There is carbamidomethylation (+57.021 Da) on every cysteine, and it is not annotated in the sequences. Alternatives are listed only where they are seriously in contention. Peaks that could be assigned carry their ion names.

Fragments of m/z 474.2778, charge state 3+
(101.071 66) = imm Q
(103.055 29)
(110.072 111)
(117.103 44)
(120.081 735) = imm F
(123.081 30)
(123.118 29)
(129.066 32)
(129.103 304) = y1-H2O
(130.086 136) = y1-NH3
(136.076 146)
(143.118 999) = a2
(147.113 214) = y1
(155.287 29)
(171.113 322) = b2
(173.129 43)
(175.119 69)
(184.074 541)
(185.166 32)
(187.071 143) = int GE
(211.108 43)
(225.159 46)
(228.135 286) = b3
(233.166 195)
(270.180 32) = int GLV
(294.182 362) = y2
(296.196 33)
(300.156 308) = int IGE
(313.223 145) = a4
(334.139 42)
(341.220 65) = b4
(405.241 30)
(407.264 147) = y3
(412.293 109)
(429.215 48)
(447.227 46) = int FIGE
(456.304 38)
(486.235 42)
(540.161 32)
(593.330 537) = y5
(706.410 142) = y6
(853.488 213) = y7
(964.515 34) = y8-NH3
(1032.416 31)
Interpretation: GLGLVQFIGELFK 0.99
Precursor mass error: -0.7 ppm | Share of listed intensity explained: 74% | Bonds covered: 9 of 12 | Source protein: MIF4G domain-containing protein (NCU07868, U9WGE0) | Species: Neurospora crassa | Neutral mass: 1419.812 Da | Stretches of unproven order: G1-L2, V5-Q6, G9-E10

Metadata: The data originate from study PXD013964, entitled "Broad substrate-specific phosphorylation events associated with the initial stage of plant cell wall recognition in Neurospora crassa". Derived from Neurospora crassa. The sample: strain: FGSC 2489; genotype: wild type; medium: Vogel's salts, pre-grown on 2% sucrose; treatment: D-galacturonic acid + L-rhamnose; dose: 1 mM each; time: 2 minute. Proteolysis was carried out with trypsin. Spectra from Q Exactive.